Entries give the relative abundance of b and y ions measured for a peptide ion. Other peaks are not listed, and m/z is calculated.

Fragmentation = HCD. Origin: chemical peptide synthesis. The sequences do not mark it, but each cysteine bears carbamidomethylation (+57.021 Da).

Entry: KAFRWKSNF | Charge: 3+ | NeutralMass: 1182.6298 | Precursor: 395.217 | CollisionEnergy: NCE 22
|m/z|abundance|assignment|
|-----|-----|-----|
|166.086|0.330|y(1)|
|280.129|0.016|y(2)|
|409.245|0.026|b(6)(2+)|
|452.761|0.042|b(7)(2+)|
|492.756|0.316|y(7)(2+)|
|509.783|0.244|b(8)(2+)|
|528.275|1.000|y(8)(2+)|
|689.388|0.030|b(5)|
$$$$

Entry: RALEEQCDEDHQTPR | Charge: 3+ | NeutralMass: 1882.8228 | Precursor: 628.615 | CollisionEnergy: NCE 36
|m/z|abundance|assignment|
|-----|-----|-----|
|175.119|0.291|y(1)|
|228.146|0.062|b(2)|
|251.143|0.009|y(4)(2+)|
|272.172|0.579|y(2)|
|300.161|0.061|b(5)(2+)|
|319.672|0.550|y(5)(2+)|
|341.230|0.320|b(3)|
|364.190|0.020|b(6)(2+)|
|373.219|0.533|y(3)|
|377.186|0.182|y(6)(2+)|
|441.707|0.128|y(7)(2+)|
|444.206|0.017|b(7)(2+)|
|470.272|0.727|b(4)|
|499.220|0.061|y(8)(2+)|
|501.278|0.936|y(4)|
|579.236|0.080|y(9)(2+)|
|599.315|1.000|b(5)|
|638.337|0.870|y(5)|
|692.283|0.185|b(11)(2+)|
|707.786|0.014|y(11)(2+)|
|727.373|0.578|b(6)|
|753.364|0.378|y(6)|
|756.313|0.161|b(12)(2+)|
|806.836|0.034|b(13)(2+)|
|882.406|0.276|y(7)|
|887.404|0.083|b(7)|
|997.433|0.302|y(8)|
|1002.431|0.516|b(8)|
|1131.474|0.123|b(9)|
|1157.464|0.196|y(9)|
|1246.500|0.511|b(10)|
|1383.559|0.037|b(11)|
$$$$

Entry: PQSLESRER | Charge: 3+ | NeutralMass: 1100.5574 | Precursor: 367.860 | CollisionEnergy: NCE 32
|m/z|abundance|assignment|
|-----|-----|-----|
|175.119|1.000|y(1)|
|226.119|0.254|b(2)|
|274.151|0.557|y(4)(2+)|
|304.162|0.104|y(2)|
|338.672|0.114|y(5)(2+)|
|395.214|0.134|y(6)(2+)|
|438.730|0.831|y(7)(2+)|
|502.760|0.553|y(8)(2+)|
$$$$

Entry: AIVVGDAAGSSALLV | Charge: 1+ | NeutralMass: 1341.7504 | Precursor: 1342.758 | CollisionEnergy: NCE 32
|m/z|abundance|assignment|
|-----|-----|-----|
|185.128|0.369|b(2)|
|284.197|1.000|b(3)|
|383.265|0.243|b(4)|
|555.314|0.292|b(6)|
|626.351|0.429|b(7)|
|697.388|0.484|b(8)|
|754.409|0.324|b(9)|
|841.441|0.140|b(10)|
|999.511|0.102|b(12)|
$$$$